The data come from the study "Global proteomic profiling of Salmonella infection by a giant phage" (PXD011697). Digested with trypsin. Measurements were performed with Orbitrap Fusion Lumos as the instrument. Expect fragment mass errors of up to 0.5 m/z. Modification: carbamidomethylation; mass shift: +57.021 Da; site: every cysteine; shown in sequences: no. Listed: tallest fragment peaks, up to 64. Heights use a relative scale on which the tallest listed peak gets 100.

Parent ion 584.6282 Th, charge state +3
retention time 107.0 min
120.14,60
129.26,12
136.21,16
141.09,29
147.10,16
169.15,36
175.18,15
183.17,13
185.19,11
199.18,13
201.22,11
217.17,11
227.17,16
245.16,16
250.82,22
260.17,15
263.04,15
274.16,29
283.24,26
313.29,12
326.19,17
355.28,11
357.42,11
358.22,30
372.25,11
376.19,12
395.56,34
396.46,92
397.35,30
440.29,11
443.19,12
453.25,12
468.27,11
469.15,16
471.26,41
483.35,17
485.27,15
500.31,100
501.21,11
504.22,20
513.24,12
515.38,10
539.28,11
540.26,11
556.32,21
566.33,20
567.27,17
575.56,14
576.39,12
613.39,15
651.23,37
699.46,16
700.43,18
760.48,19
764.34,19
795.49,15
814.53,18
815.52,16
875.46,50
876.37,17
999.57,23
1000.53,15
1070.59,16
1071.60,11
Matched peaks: 500.31 y4 | 120.14 imm F | 875.46 y7 | 651.23 b5 | 358.22 b3-H2O | 274.16 y2 | 250.82 y4^2 | 504.22 b4 | 764.34 b6 | 760.48 y6 | 876.37 y7 M+1 | 263.04 b2 | 613.39 y5 | 175.18 y1 | 376.19 b3 | 501.21 y4 M+1
Match: DM[Oxidation]LQM[Oxidation]LIDFLPEVR
Assignment confidence: more likely than not, 65%
Could also be: DM[Oxidation]LQM[Oxidation]LLDFLPEVR (less likely, 30%)
The sequence fits with Ile and with Leu.
Measured neutral mass: 1750.863 Da